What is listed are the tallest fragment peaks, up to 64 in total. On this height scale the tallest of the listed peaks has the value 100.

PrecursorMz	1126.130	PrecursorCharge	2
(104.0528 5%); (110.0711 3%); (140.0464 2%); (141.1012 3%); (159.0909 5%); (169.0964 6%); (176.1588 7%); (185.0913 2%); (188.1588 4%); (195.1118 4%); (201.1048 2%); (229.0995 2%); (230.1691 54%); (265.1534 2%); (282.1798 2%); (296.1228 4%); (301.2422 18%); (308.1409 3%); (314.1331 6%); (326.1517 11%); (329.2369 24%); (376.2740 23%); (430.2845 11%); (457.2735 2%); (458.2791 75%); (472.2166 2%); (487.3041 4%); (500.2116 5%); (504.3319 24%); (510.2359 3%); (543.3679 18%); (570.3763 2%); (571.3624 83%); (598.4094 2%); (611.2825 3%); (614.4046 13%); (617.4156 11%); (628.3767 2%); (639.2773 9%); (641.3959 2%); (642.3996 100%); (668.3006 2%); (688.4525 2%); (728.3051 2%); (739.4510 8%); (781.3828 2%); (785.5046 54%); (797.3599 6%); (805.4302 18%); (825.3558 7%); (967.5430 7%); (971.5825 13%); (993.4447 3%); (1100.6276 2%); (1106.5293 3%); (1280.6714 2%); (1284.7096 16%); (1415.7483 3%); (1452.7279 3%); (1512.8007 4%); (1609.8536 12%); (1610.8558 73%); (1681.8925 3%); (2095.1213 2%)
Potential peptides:
  [+229.1629]-VELAPPMPSEWPAIQK[+229.1629] 0.99
Molecular formula: C99[13C]8H169N21[15N]2O27S | Theoretical neutral mass: 2250.2488 Da | Intensity explained: 83% | Bonds covered: 14 of 15 | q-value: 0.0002 | From protein: ATP synthase subunit (NEMVEDRAFT_v1g186925, A7S8G1) | Taxon: Nematostella vectensis | Measured neutral mass: 2250.245 Da | Residues whose order the peaks leave open: P8-S9
What each peak is: y1 +K[+229.1629] (376.2740); y2 +Q (504.3319); y3 +I (617.4156); y4 +A (688.4525); y5 +P (785.5046); y6 +W (971.5825); y7 +E (1100.6276); y9 +PS (1284.7096); y10 +M (1415.7483); y11 +P (1512.8007); y12 +P (1609.8536); y12++ (805.4302); b1 +[+229.1629]-V (329.2369); b2 +E (458.2791); b3 +L (571.3624); b4 +A (642.3996); b5 +P (739.4510); b7 +PM (967.5430); b10 +PSE (1280.6714); y2-NH3 (487.3041); a1 (301.2422); a2 (430.2845); a3 (543.3679); a4 (614.4046); internal AP-CO (141.1012); internal AP (169.0964); internal PS (185.0913); internal PP (195.1118); internal PM-CO (201.1048); internal PM (229.0995); internal LAP (282.1798); internal PSE-H2O (296.1228); internal PSE (314.1331); internal PPM (326.1517); internal PSEW (500.2116); internal PPMPS (510.2359); internal PPMPSE (639.2773); internal PSEWPA (668.3006); internal PMPSEW (728.3051); imm M (104.0528); imm W (159.0909); cleaved tag (230.1691)

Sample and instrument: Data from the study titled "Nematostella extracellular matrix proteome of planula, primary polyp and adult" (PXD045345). The sample comes from Nematostella vectensis. The proteins were cleaved with trypsin. The instrument was Q Exactive.